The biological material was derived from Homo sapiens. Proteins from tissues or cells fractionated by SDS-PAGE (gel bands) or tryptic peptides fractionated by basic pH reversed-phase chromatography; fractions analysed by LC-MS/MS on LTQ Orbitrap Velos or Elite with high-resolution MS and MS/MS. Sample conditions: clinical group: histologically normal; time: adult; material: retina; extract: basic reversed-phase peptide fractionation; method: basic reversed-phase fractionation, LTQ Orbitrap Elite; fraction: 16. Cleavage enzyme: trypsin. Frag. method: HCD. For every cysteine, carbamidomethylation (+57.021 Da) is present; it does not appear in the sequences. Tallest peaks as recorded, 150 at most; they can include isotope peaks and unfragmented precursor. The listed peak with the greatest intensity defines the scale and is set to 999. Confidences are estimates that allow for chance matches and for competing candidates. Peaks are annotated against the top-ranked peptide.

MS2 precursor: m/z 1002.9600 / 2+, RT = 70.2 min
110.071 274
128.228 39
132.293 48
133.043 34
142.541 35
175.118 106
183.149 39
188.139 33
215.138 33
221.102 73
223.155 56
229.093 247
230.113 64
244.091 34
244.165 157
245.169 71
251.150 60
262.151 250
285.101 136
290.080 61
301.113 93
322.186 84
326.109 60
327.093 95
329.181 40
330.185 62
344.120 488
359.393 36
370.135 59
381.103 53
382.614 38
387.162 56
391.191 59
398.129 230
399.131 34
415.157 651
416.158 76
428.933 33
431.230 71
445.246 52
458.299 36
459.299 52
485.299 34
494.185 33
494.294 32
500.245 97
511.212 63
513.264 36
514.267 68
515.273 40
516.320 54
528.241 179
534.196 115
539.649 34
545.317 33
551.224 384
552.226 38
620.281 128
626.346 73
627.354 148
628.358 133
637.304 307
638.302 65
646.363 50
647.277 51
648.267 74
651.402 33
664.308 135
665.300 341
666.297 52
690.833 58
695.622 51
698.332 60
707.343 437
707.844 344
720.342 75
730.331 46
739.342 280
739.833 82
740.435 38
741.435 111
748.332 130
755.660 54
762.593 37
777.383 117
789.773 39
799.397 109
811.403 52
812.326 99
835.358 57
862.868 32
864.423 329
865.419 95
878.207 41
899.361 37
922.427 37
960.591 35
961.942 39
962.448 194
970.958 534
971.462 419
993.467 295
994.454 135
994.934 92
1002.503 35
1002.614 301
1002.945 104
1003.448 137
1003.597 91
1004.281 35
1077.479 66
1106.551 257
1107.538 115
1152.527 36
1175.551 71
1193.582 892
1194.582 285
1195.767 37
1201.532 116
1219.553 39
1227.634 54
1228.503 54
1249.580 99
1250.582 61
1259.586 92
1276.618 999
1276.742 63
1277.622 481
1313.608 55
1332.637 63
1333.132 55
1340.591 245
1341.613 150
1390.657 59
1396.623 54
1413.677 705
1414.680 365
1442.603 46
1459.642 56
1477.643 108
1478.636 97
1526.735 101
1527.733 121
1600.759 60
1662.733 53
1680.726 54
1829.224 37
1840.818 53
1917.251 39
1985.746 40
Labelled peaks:
175.12: y1 +R
262.15: y2 +S
391.19: y3 +E
551.22: y4 +C
664.31: y5 +I
864.42: y7 +SL
993.47: y8 +E
1106.55: y9 +L
1193.58: y10 +S
739.34: y12++ +HM[Oxidation]
229.09: b2 +NN
344.12: b3 +D
415.16: b4 +A
528.24: b5 +L
665.30: b6 +H
899.36: b8 +M[Oxidation]S
1341.61: b12
534.20: y4-NH3
1276.62: y11-CH4SO
1413.68: y12-CH4SO
707.34: y12-CH4SO++
730.33: y12-H2O++
326.11: b3-H2O
327.09: b3-NH3
398.13: b4-NH3
511.21: b5-NH3
648.27: b6-NH3
748.33: b7-CH4SO
387.16: a4
500.25: a5
637.30: a6
1313.61: a12
970.96: p-CH4SO++
994.45: p-NH3++
223.16: int(LH-CO)
251.15: int(LH)
285.10: int(HM[Oxidation])
290.08: int(CE)
301.11: int(NDA)
322.19: int(ALH)
110.07: immonium H
133.04: immonium C(cam)
399.13: b4-NH3 isotope
416.16: b4 isotope
552.23: y4 isotope
638.30: a6 isotope
666.30: b6 isotope
707.84: y12-CH4SO++ isotope
865.42: y7 isotope
971.46: p-CH4SO++ isotope
1194.58: y10 isotope
1277.62: y11-CH4SO isotope
1414.68: y12-CH4SO isotope
Putative peptide: NNDALHM[Oxidation]SLESLICESR
Match probability: 0.99
Alternative assignments: -
Modified residues: oxidation on M7; Theoretical neutral mass: 2003.9041 Da; Error: +0.7 ppm; Share of listed intensity explained: 65%; Residues whose order the peaks leave open: S11-L12